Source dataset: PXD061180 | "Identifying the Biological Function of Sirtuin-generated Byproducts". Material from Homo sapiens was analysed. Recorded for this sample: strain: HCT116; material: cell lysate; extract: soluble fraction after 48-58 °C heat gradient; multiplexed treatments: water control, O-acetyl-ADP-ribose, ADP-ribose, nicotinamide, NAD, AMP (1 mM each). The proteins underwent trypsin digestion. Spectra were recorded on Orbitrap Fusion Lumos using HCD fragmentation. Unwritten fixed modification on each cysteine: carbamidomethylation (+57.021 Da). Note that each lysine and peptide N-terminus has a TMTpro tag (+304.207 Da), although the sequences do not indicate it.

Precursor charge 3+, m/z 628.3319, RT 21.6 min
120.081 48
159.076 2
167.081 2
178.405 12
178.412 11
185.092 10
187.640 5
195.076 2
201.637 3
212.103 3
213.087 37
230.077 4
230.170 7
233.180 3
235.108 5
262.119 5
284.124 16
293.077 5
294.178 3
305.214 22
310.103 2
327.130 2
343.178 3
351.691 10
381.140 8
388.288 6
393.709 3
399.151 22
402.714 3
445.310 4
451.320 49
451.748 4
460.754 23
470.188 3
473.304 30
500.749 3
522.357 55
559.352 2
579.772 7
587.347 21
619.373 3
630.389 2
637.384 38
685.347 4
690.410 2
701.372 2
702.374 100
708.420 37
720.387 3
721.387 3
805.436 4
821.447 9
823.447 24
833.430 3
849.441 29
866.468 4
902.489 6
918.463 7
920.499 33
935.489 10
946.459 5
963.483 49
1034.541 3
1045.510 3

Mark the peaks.
451.320 (y_1+ +K) | 522.357 (y_2+ +A) | 637.384 (y_3+ +D) | 708.420 (y_4+ +A) | 823.447 (y_5+ +D) | 920.499 (y_6+ +P) | 460.754 (y_6++) | 1034.541 (y_7+ +N) | 473.304 (b_2+ +PA) | 587.347 (b_3+ +N) | 702.374 (b_4+ +D) | 849.441 (b_5+ +F) | 963.483 (b_6+ +N) | 619.373 (y_3-H2O+) | 690.410 (y_4-H2O+) | 805.436 (y_5-H2O+) | 902.489 (y_6-H2O+) | 451.748 (y_6-H2O++) | 685.347 (b_4-NH3+) | 946.459 (b_6-NH3+) | 445.310 (a_2+) | 559.352 (a_3+) | 821.447 (a_5+) | 935.489 (a_6+) | 185.092 (int. PD-CO) | 212.103 (int. NP) | 213.087 (int. PD) | 230.077 (int. ND) | 262.119 (int. FN) | 284.124 (int. PDA) | 327.130 (int. NPD) | 399.151 (int. PDAD) | 470.188 (int. PDADA) | 120.081 (imm(F)) | 305.214 (tag ion)

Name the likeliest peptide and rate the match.
PANDFNPDADAK, probability 0.99

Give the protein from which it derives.
Annexin A6 (ANXA6, P08133), residues 359 to 370.

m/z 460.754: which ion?
The peak at m/z 460.754 is assigned to y_6++, which represents the last 6 residues (PDADAK), charge 2+.